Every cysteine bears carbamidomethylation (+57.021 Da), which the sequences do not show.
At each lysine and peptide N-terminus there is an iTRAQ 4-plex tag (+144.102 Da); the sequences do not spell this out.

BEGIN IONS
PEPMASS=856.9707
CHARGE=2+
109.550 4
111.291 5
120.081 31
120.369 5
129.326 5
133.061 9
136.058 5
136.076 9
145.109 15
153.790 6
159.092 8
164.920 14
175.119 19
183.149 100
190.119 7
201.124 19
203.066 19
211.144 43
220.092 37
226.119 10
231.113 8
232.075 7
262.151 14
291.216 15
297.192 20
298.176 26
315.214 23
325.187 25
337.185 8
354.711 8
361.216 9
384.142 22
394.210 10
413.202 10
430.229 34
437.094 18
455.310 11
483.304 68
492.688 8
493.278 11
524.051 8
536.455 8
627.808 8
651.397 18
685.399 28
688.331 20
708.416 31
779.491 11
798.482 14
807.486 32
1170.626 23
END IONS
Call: VAPAPAGVFTDIPISN
Confidence: 99%
Modified residues: only the fixed ones; Chemical formula: C76[13C]3H125N18[15N]O23; Theoretical neutral mass: 1711.9267 Da; Mass error: +0.1 ppm; Bonds covered: 9 of 15; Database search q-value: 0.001; Protein: Dihydrolipoyllysine-residue acetyltransferase component of pyruvate dehydrogenase complex, mitochondrial (Dlat, Q8BMF4); Taxon: Mus musculus; Neutral mass: 1711.927 Da; Specificity: one end was not made by the enzyme; Order not shown by the fragments: V1-A2, P3-A4, P5-A6, F9-D11, P13-I14
Marked peaks:
- 483.304: b4
- 220.092: y2
- 430.229: y4
- 807.486: b8
- 120.081: imm F
- 708.416: b7
- 298.176: internal PIS
- 325.187: internal PAGV
- 1170.626: b11
- 315.214: b2
- 203.066: y2-NH3
- 651.397: b6
- 145.109: intact tag
- 455.310: a4
- 493.278: internal PAPAGV
- 779.491: a8
- 226.119: internal PAG
- 413.202: y4-NH3
- 394.210: internal PAPAG
- 133.061: y1
- 337.185: internal APAP

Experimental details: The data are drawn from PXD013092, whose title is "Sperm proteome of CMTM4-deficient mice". Organism: Mus musculus. The sample was digested using trypsin. Instrument of acquisition: Q Exactive.